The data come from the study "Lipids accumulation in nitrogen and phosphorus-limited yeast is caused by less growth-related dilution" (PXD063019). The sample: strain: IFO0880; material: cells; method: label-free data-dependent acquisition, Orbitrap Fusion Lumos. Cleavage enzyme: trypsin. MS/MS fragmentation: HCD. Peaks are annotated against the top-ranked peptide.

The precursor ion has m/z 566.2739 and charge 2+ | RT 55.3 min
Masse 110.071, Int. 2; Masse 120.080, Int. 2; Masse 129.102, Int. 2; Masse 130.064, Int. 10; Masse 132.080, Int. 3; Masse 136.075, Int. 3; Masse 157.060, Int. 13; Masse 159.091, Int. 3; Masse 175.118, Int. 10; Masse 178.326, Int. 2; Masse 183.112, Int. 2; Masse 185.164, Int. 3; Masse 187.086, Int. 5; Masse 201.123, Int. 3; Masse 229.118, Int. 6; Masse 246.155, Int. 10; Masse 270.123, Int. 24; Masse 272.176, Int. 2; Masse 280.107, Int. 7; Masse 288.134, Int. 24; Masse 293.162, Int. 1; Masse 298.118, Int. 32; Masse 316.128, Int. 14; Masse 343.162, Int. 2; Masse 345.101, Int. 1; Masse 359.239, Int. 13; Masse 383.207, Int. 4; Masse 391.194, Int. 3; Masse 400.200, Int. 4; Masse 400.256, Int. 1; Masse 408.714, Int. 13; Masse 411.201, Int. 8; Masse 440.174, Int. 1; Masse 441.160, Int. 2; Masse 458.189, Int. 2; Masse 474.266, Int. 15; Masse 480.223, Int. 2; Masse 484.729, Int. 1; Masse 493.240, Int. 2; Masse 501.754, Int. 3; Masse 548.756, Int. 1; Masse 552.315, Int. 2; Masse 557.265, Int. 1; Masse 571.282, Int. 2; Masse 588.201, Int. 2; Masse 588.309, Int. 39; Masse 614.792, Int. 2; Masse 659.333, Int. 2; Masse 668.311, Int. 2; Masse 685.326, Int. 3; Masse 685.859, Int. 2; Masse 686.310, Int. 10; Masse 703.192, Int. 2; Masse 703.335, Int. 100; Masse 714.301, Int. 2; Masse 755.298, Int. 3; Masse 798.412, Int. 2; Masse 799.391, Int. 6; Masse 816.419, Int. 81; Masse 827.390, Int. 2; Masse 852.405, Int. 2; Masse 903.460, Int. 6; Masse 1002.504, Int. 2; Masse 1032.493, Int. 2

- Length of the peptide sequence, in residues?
  9 residues in total.

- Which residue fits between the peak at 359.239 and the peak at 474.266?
  The difference is 115.027, which corresponds to aspartate (D), residue mass 115.027.

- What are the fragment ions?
  159.091	imm. W
175.118	y1
201.123	internal LD-CO
229.118	internal LD
246.155	y2
288.134	a2
298.118	b2-H2O
316.128	b2
343.162	internal LDN
345.101	internal DND
359.239	y3
400.200	y7-NH3++
408.714	y7++
411.201	b3-H2O
458.189	internal LDND
474.266	y4
493.240	y8-NH3++
501.754	y8++
557.265	prec-H2O++
571.282	y5-NH3
588.309	y5
685.326	y6-H2O
686.310	y6-NH3
703.335	y6
755.298	b6-H2O
798.412	y7-H2O
799.391	y7-NH3
816.419	y7
1002.504	y8

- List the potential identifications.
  {"EWLDNDLAR": 0.99}

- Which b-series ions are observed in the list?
  b2.

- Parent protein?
  26S proteasome regulatory subunit N7 (Rt10032_c03g1629, A0A511KBA3, Rhodotorula toruloides), residues 334 to 342 (other genes whose proteins hold it: 2).

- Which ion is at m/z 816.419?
  Identity of m/z 816.419: y7 - the last 7 residues (LDNDLAR), charge 1+.

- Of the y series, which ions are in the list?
  y1, y2, y3, y4, y5, y6, y7 and y8.